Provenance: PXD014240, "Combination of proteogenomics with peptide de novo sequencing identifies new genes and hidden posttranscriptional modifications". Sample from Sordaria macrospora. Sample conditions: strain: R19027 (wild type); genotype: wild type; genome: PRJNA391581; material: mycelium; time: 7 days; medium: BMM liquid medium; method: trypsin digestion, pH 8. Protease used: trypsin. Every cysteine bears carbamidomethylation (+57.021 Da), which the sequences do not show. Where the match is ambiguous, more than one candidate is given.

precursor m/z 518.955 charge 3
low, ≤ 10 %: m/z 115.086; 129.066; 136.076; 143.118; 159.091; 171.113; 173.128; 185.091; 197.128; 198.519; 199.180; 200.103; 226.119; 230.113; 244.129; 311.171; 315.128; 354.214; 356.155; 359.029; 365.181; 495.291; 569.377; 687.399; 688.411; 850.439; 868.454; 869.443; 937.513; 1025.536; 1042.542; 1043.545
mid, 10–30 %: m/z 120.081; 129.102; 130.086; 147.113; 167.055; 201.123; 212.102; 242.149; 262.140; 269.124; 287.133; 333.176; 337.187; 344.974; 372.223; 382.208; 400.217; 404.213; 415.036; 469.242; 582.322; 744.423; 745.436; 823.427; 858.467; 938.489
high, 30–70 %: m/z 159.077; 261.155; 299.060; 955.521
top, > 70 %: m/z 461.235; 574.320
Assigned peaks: internal-AG (129.07); y1-H2O (129.10); y1-NH3 (130.09); internal-GL-CO (143.12); y1 (147.11); b2 (159.08); internal-GL (171.11); internal-LS-CO (173.13); internal-SP (185.09); internal-AAG (200.10); internal-LS (201.12); b3-H2O (212.10); b3 (230.11); internal-AGL (242.15); y2-H2O (244.13); y2 (262.14); b4-H2O (269.12); b4 (287.13); internal-GAAD (315.13); y3 (333.18); internal-SPNG (356.16); a5 (372.22); b5-H2O (382.21); b5 (400.22); y4 (404.21); y5 (461.24); b6-H2O (495.29); y6 (574.32); b7-H2O (582.32); y7 (687.40); y8 (744.42); b10-H2O (850.44); y9 (858.47); b10 (868.45); y10-H2O (937.51); y10-NH3 (938.49); y10 (955.52); y11-NH3 (1025.54); y11 (1042.54); y11+i (1043.55)
Suggested sequence: SAAGLLSPNGLLGAADK
Match probability: 0.99
Lower-ranked matches: nothing close
Mods: none; Elemental formula: C67H115N19O23; Share of listed intensity explained: 68%; Cleavages seen: 15 of 16; Protein match: glutamine--fructose-6-phosphate transaminase (isomerizing) (SMACR_00314, A0A8S9A5X9); Species: Sordaria macrospora; Observed mass: 1553.843 Da; Order not fixed by the main ion series: S1-A2